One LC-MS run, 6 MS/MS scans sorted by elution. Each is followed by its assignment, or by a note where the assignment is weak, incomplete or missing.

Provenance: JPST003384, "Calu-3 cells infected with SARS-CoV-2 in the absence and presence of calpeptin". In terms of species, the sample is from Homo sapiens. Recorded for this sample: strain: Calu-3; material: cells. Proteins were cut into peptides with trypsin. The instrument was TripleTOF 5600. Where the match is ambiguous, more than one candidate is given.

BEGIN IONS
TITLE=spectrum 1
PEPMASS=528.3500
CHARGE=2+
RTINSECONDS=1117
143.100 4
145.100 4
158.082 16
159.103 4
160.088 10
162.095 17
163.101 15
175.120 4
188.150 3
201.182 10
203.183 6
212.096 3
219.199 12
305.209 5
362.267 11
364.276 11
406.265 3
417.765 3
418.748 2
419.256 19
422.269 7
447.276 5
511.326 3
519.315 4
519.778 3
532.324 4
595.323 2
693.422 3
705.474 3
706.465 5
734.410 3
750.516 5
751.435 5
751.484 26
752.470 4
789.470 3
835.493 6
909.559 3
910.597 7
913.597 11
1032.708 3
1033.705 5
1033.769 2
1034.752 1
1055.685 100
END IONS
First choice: no peptide assigned

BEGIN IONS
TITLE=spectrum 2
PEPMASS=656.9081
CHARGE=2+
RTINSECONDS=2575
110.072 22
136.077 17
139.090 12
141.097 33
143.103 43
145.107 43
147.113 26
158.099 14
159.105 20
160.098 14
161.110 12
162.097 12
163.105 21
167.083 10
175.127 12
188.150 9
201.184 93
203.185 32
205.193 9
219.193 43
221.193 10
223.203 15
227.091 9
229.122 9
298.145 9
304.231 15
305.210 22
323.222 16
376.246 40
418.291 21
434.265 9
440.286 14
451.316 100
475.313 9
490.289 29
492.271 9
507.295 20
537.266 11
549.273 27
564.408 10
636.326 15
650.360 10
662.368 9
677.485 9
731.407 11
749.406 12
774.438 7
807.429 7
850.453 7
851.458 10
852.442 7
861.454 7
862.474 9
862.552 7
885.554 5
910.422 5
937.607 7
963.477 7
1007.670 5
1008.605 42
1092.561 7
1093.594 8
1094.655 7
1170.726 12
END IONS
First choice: not identified

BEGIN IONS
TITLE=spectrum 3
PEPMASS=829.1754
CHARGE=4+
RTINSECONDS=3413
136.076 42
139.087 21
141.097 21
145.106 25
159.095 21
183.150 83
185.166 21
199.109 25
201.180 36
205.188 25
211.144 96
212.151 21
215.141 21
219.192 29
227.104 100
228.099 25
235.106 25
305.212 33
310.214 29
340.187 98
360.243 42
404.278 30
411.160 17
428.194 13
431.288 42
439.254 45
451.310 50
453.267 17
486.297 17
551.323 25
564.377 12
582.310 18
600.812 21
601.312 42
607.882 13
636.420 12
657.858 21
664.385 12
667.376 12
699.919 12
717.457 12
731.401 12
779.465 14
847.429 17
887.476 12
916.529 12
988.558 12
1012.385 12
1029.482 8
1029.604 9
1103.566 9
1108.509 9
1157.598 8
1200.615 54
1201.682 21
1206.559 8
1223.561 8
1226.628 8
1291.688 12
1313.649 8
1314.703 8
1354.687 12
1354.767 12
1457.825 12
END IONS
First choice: none found

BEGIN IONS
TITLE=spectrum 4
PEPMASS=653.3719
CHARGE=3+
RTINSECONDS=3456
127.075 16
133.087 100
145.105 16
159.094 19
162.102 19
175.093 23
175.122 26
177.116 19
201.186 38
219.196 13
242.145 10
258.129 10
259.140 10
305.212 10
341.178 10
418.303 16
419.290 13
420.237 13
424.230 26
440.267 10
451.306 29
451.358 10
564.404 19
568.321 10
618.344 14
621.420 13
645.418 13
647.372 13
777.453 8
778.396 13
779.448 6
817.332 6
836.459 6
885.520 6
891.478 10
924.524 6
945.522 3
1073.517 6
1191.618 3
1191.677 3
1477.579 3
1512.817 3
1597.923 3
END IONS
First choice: not identified

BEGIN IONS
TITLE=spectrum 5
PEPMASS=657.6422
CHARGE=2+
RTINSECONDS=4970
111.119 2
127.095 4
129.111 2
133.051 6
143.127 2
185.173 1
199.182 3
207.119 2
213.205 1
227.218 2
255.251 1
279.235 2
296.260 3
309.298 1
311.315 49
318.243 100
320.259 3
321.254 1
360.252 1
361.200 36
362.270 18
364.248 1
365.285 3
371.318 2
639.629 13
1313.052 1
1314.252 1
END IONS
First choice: unassigned

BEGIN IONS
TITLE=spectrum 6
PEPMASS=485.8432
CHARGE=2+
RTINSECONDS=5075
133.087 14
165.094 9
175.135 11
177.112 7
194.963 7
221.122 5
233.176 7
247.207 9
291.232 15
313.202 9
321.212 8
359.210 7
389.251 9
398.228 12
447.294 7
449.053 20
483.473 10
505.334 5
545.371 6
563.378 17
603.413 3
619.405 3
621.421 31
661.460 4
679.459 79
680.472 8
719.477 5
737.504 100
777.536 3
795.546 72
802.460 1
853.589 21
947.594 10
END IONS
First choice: unidentified